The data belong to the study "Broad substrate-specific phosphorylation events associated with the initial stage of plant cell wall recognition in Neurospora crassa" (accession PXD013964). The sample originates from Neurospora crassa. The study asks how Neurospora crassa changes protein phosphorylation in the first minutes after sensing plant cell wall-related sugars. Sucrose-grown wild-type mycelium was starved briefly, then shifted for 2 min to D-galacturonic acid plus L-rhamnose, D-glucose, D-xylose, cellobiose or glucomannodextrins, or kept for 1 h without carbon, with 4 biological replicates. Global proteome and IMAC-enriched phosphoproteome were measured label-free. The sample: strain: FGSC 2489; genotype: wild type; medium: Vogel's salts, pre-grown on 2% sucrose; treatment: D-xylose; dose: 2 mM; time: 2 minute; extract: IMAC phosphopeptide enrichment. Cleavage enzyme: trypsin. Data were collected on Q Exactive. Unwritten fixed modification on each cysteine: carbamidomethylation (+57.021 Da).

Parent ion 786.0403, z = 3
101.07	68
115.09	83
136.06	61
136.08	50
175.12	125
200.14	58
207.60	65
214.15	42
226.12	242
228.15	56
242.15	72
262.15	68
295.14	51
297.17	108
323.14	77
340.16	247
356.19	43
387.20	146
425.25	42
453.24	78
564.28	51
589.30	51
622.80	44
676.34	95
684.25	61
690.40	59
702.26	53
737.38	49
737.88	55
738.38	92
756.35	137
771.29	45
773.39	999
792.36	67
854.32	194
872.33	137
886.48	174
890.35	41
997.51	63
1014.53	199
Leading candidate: RAS[Phospho]GSYSTPQNIQIPSQQASR
Probability correct: 65%
Other candidates: RASGSY[Phospho]STPQNIQIPSQQASR [20%]; RASGS[Phospho]YSTPQNIQIPSQQASR [10%]
Protein: Oxysterol binding protein 1 (NCU00579, V5IQK7)
Interpreted peaks (best match): Q immonium (101.07); Y immonium (136.08); y1 (175.12); IQ-CO internal (214.15); PQ internal (226.12); b2 (228.15); IQ internal (242.15); y2 (262.15); b3-H3PO4 (297.17); PQN internal (340.16); QNI internal (356.19); y7^2+ (387.20); PQNI internal (453.24); y5 (589.30); b12-H3PO4^2+ (622.80); y6 (676.34); b6-H2O (684.25); b6 (702.26); b7-H2O (771.29); y7 (773.39); b14^2+ (792.36); b8-H2O (872.33); y8 (886.48); b8 (890.35); y9-NH3 (997.51); y9 (1014.53)